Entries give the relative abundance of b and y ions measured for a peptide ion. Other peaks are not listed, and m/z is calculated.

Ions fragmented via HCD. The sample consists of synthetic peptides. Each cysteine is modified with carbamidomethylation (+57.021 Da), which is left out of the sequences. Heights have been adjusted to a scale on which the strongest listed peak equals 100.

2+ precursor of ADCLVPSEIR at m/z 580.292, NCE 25
601.3304 : 100% y5, 700.3988 : 25% y6, 347.1020 : 18% b3, 559.2545 : 18% b5, 460.1860 : 17% b4, 813.4828 : 12% y7, 487.2604 : 7% y8 2+, 288.2030 : 3% y2,
973.5135 : 2% y8, 187.0713 : 1% b2, 504.2776 : 1% y4

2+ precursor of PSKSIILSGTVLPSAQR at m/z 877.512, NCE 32
1015.5531 : 100% y10, 1128.6372 : 92% y11, 1241.7212 : 74% y12, 928.5211 : 53% y9, 558.2994 : 44% y5, 313.1870 : 42% b3, 626.3872 : 38% b6, 400.2191 : 30% b4,
1441.8373 : 28% y14, 513.3031 : 26% b5, 671.3835 : 21% y6, 739.4713 : 20% b7, 1354.8053 : 18% y13, 871.4996 : 15% y8, 770.4519 : 14% y7, 175.1190 : 12% y1,
785.4698 : 9% y15 2+, 826.5033 : 9% b8, 1196.7249 : 9% b12, 185.0921 : 7% b2, 303.1775 : 5% y2, 828.9858 : 5% y16 2+, 1083.6409 : 4% b11, 374.2146 : 3% y3,
461.2467 : 3% y4, 883.5247 : 3% b9, 984.5724 : 2% b10

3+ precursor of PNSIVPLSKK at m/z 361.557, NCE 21
572.3766 : 100% y5, 286.6920 : 81% y5 2+, 412.2191 : 77% b4, 362.2398 : 25% y3, 511.2875 : 25% b5, 475.3239 : 17% y4, 299.1350 : 15% b3, 212.1030 : 7% b2,
147.1128 : 4% y1, 436.2842 : 3% y8 2+, 671.4450 : 3% y6, 275.2078 : 2% y2, 336.2262 : 2% y6 2+, 608.3402 : 2% b6

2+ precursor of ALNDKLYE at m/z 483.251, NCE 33
781.3727 : 100% y6, 148.0604 : 46% y1, 185.1284 : 46% b2, 655.3774 : 28% b6, 667.3297 : 26% y5, 552.3028 : 22% y4, 311.1237 : 19% y2, 414.1983 : 9% b4,
542.2933 : 9% b5, 299.1714 : 5% b3, 818.4407 : 4% b7, 894.4567 : 4% y7

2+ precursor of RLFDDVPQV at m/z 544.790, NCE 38
647.3148 : 100% b5, 746.3832 : 29% b6, 343.1976 : 11% y3, 532.2878 : 9% b4, 246.1448 : 5% y2, 118.0863 : 2% y1, 971.4945 : 2% b8, 417.2609 : 1% b3,
843.4359 : 1% b7

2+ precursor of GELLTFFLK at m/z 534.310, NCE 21
655.3813 : 100% y5, 768.4655 : 100% y6, 881.5495 : 81% y7, 300.1554 : 73% b3, 187.0713 : 70% b2, 441.2784 : 45% y7 2+, 554.3337 : 23% y4, 413.2395 : 19% b4,
147.1128 : 11% y1, 407.2653 : 7% y3, 514.2871 : 7% b5, 260.1969 : 5% y2, 808.4240 : 3% b7, 921.5081 : 3% b8, 384.7364 : 2% y6 2+, 661.3555 : 2% b6,
505.7997 : 1% y8 2+

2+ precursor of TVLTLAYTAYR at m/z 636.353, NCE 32
744.3675 : 100% y6, 1071.5834 : 93% y9, 958.4993 : 84% y8, 201.1234 : 81% b2, 857.4516 : 69% y7, 673.3304 : 58% y5, 175.1190 : 29% y1, 510.2671 : 17% y4,
415.2551 : 13% b4, 314.2074 : 11% b3, 409.2194 : 9% y3, 338.1823 : 6% y2, 528.3392 : 2% b5

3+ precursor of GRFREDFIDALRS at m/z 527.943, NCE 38
381.1881 : 100% b6 2+, 561.2991 : 49% y5, 446.2722 : 42% y4, 568.7778 : 40% b9 2+, 821.4516 : 20% y7, 604.2964 : 15% b10 2+, 674.3832 : 12% y6, 106.0499 : 9% y1,
323.6746 : 9% b5 2+, 262.1510 : 6% y2, 375.2350 : 6% y3, 259.1533 : 5% b4 2+, 454.7223 : 5% b7 2+, 511.2643 : 5% b8 2+, 660.8384 : 4% b11 2+, 684.8489 : 3% y11 2+,
214.1299 : 2% b2, 361.1983 : 2% b3, 646.3420 : 2% b5

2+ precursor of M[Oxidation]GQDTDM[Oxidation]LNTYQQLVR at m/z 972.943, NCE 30
1021.5425 : 100% y8, 907.4996 : 64% y7, 175.1190 : 59% y1, 643.3886 : 58% y5, 1134.6266 : 56% y9, 806.4519 : 50% y6, 515.3300 : 45% y4, 333.1227 : 39% b3,
387.2714 : 34% y3, 274.1874 : 29% y2, 448.1497 : 24% b4, 1396.6890 : 20% y11, 1281.6620 : 18% y10, 205.0641 : 17% b2, 1497.7366 : 8% y12, 664.2243 : 7% b6

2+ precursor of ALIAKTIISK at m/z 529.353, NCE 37
185.1284 : 100% b2, 760.4927 : 91% y7, 234.1448 : 62% y2, 873.5768 : 46% y8, 689.4556 : 43% y6, 561.3607 : 42% y5, 437.2920 : 39% y8 2+, 298.2125 : 31% b3,
347.2289 : 28% y3, 147.1128 : 27% y1, 460.3130 : 16% y4, 493.8340 : 15% y9 2+, 380.7500 : 14% y7 2+, 598.3923 : 13% b6, 369.2496 : 10% b4, 711.4763 : 9% b7,
345.2314 : 8% y6 2+, 497.3446 : 5% b5, 824.5604 : 2% b8, 986.6608 : 1% y9

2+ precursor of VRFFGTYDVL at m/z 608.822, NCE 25
986.4730 : 100% b8, 493.7402 : 68% b8 2+, 1085.5415 : 28% b9, 132.1019 : 17% y1, 543.2744 : 15% b9 2+, 231.1703 : 14% y2, 708.3828 : 13% b6, 871.4461 : 11% b7,
550.3137 : 7% b4, 256.1768 : 3% b2, 607.3351 : 3% b5, 436.2267 : 2% b7 2+, 509.2606 : 2% y4, 346.1973 : 1% y3, 403.2452 : 1% b3

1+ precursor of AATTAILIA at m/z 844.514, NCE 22
642.3821 : 100% b7, 755.4662 : 75% b8, 529.2980 : 52% b6, 416.2140 : 17% b5, 345.1768 : 2% b4, 429.3072 : 2% y4, 601.3920 : 1% y6